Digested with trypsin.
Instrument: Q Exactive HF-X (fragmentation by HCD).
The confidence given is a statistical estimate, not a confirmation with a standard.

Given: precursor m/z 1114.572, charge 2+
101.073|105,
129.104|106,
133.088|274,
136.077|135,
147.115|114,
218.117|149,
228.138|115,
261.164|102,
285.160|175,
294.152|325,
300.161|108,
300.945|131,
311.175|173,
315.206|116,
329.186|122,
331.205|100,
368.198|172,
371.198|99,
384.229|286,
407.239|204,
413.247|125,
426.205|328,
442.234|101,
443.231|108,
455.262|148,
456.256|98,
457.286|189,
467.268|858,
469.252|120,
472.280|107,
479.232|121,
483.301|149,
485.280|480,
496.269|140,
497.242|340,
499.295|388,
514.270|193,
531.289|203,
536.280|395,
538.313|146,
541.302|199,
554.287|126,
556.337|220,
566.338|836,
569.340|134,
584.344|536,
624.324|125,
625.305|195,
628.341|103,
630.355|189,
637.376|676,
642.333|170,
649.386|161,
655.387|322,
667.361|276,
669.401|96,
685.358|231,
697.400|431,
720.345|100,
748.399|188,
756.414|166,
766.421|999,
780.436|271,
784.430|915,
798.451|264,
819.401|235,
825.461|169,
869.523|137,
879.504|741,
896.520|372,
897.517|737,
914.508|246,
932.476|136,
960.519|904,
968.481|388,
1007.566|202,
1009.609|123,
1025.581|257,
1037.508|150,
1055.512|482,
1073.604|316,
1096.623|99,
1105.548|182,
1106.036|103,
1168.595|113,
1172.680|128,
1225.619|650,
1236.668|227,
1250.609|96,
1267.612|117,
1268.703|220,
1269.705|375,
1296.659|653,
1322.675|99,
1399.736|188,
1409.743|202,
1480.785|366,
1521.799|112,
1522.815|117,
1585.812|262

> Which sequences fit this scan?
YDLEQVAIAGLSPDQEPSPAK
Chance of being right: 0.99
Also possible: n/a

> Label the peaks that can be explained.
y1 at 147.115, y3 at 315.206, y5 at 499.295, y6 at 628.341, y9 at 968.481, y10 at 1055.512, y11 at 1168.595, y12 at 1225.619, y13 at 1296.659, y14 at 1409.743, y15 at 1480.785, b7 at 819.401, b8 at 932.476, y1-H2O at 129.104, y4-H2O at 384.229, y10-H2O at 1037.508, imm Q at 101.073, imm Y at 136.077

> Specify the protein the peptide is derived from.
Metal ABC transporter substrate-binding protein (RAK27_03915, A0AAW9JWB4, Carnobacterium maltaromaticum), residues 219 to 239.

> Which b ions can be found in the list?
b7 and b8.